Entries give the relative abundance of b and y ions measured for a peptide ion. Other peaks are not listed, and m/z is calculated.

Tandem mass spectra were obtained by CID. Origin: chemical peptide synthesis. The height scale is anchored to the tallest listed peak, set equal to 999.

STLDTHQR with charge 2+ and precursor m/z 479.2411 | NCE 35
175.119  91 y1, 189.087  127 b2, 271.146  62 y4++, 302.171  26 b3, 303.178  293 y2,
328.659  74 y5++, 385.201  999 y6++, 392.185  85 b7++, 417.198  125 b4, 435.725  240 y7++,
440.236  270 y3, 518.246  57 b5, 541.284  433 y4, 655.305  152 b6, 656.311  774 y5,
769.395  428 y6, 783.363  89 b7, 870.443  3 y7

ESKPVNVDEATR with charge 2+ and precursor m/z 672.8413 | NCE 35
217.082  3 b2, 276.167  20 y2, 328.174  1 b6++, 345.177  21 b3, 347.204  38 y3,
442.230  6 b4, 452.230  5 y8++, 476.246  179 y4, 500.757  112 y9++, 535.262  6 b10++,
541.298  24 b5, 564.804  243 y10++, 585.786  8 b11++, 591.273  159 y5, 608.320  274 y11++,
655.341  387 b6, 690.342  72 y6, 754.409  23 b7, 804.385  282 y7, 869.436  74 b8,
903.453  62 y8, 998.479  20 b9, 1000.506  999 y9, 1069.516  5 b10, 1170.564  31 b11,
1215.633  10 y11

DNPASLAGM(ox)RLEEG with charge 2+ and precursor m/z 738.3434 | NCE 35
230.077  8 b2, 327.130  9 b3, 334.124  48 y3, 398.167  47 b4, 404.187  2 y7++,
447.209  31 y4, 485.199  21 b5, 496.247  5 y9++, 515.243  79 b10++, 539.763  11 y10++,
571.785  91 b11++, 575.282  2 y11++, 598.283  52 b6, 603.310  99 y5, 623.808  511 y12++,
636.306  506 b12++, 669.320  184 b7, 680.830  23 y13++, 700.827  999 b13++, 726.342  29 b8,
750.345  31 y6, 807.367  319 y7, 873.377  42 b9, 878.404  232 y8, 991.488  63 y9,
1029.478  80 b10, 1078.520  98 y10, 1142.562  321 b11, 1149.557  8 y11, 1246.610  21 y12,
1271.605  314 b12

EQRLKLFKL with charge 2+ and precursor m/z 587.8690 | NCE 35
258.108  14 b2, 260.197  69 y2, 328.198  13 b5++, 381.268  13 y6++, 384.740  4 b6++,
407.265  60 y3, 414.210  35 b3, 458.274  90 b7++, 459.318  15 y7++, 520.349  49 y4,
522.322  999 b8++, 523.348  421 y8++, 527.294  21 b4, 648.444  11 y5, 655.389  79 b5,
761.528  17 y6, 768.473  115 b6, 915.541  216 b7, 917.629  13 y7, 1043.636  4 b8,
1045.688  1 y8

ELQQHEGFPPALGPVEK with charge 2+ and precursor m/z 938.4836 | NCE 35
276.155  3 y2, 371.193  4 b3, 375.224  16 y3, 454.266  4 y9++, 472.277  39 y4,
485.225  12 b8++, 499.251  45 b4, 529.298  129 y5, 556.311  8 y11++, 582.278  9 b10++,
617.796  9 b11++, 620.832  7 y12++, 636.310  57 b5, 642.382  100 y6, 674.338  14 b12++,
689.362  71 y13++, 702.849  9 b13++, 713.419  26 y7, 751.375  53 b14++, 753.391  26 y14++,
765.353  175 b6, 800.910  23 b15++, 810.472  110 y8, 817.420  37 y15++, 822.374  86 b7,
865.431  65 b16++, 873.962  124 y16++, 907.525  999 y9, 969.442  548 b8, 1054.593  66 y10,
1066.495  50 b9, 1111.615  395 y11, 1163.548  4 b10, 1234.585  75 b11, 1240.657  245 y12,
1347.669  147 b12, 1377.716  122 y13, 1404.691  53 b13, 1501.743  57 b14, 1505.775  26 y14,
1600.812  36 b15, 1633.833  12 y15, 1729.854  39 b16, 1746.917  4 y16

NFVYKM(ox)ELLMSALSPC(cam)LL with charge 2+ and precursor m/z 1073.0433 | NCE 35
361.187  34 b3, 405.217  86 y3, 502.269  787 y4, 524.250  297 b4, 589.301  470 y5,
643.320  57 b10++, 652.345  45 b5, 686.836  164 b11++, 702.385  149 y6, 722.354  118 b12++,
773.423  234 y7, 778.896  74 b13++, 799.381  90 b6, 811.422  315 y14++, 822.412  218 b14++,
860.455  410 y8, 870.939  400 b15++, 892.953  180 y15++, 928.423  406 b7, 942.488  596 y16++,
950.954  432 b16++, 991.495  803 y9, 1007.496  399 b17++, 1041.507  999 b8, 1104.579  229 y10,
1154.591  300 b9, 1217.663  59 y11, 1285.632  703 b10, 1346.706  52 y12, 1372.664  310 b11,
1443.701  226 b12, 1493.741  29 y13, 1556.785  764 b13, 1621.836  183 y14, 1643.817  753 b14,
1883.968  14 y16, 1900.901  53 b16

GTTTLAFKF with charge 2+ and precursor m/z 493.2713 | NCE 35
159.076  14 b2, 166.086  414 y1, 260.124  4 b3, 294.181  252 y2, 313.189  1 y5++,
361.172  27 b4, 410.732  467 b8++, 414.237  70 y7++, 441.250  157 y3, 474.256  225 b5,
512.287  348 y4, 545.293  151 b6, 625.371  82 y5, 692.361  364 b7, 726.419  56 y6,
820.456  999 b8, 827.466  82 y7

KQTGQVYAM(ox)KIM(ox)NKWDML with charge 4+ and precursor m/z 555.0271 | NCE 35
208.119  1 b4++, 257.161  13 b2, 263.142  30 y2, 272.148  54 b5++, 321.682  114 b6++,
358.208  76 b3, 378.169  11 y3, 384.534  23 b10+++, 403.214  102 b7++, 403.697  102 y6++,
415.230  27 b4, 438.732  51 b8++, 471.241  90 b12+++, 471.563  90 y11+++, 509.255  85 b13+++,
512.250  154 b9++, 525.917  639 y12+++, 533.757  94 y8++, 543.289  664 b5, 558.940  9 y13+++,
564.249  14 y4, 576.298  47 b10++, 601.626  35 y14+++, 620.633  38 y15+++, 632.840  95 b11++,
642.357  350 b6, 652.322  45 b16+++, 654.316  64 y16+++, 671.322  211 y10++, 696.002  669 b17+++,
697.002  364 y17+++, 706.840  845 y11++, 763.379  89 b13++, 788.372  999 y12++, 805.420  38 b7,
806.387  18 y6, 827.426  6 b14++, 837.906  180 y13++, 876.457  9 b8, 920.466  4 b15++,
930.446  2 y15++, 953.422  25 y7, 1023.493  2 b9, 1066.506  1 y8, 1194.601  1 y9